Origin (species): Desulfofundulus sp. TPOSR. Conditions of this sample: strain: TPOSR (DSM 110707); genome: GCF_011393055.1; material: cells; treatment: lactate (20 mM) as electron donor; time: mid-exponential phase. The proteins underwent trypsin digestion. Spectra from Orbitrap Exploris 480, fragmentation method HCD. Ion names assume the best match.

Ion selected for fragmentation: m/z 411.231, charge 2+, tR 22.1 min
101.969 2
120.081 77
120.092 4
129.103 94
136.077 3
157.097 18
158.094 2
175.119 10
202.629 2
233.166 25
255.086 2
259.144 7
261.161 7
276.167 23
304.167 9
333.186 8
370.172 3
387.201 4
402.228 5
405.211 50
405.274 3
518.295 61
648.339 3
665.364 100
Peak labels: 175.119 y1 +R, 276.167 y2 +T, 405.211 y3 +E, 518.295 y4 +L, 665.364 y5 +F, 333.186 y5 2+, 157.097 b2 +GV, 304.167 b3 +F, 158.094 y1-NH3, 259.144 y2-NH3, 387.201 y3-H2O, 648.339 y5-NH3, 129.103 a2, 402.228 precursor-H2O 2+, 233.166 int(FL-CO), 261.161 int(FL), 120.081 immonium F
Proposed peptides:
1) GVFLETR	confident, 99%
Mods: none | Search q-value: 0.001 | Precursor neutral mass: 820.447 Da | Order not shown by the fragments: G1-V2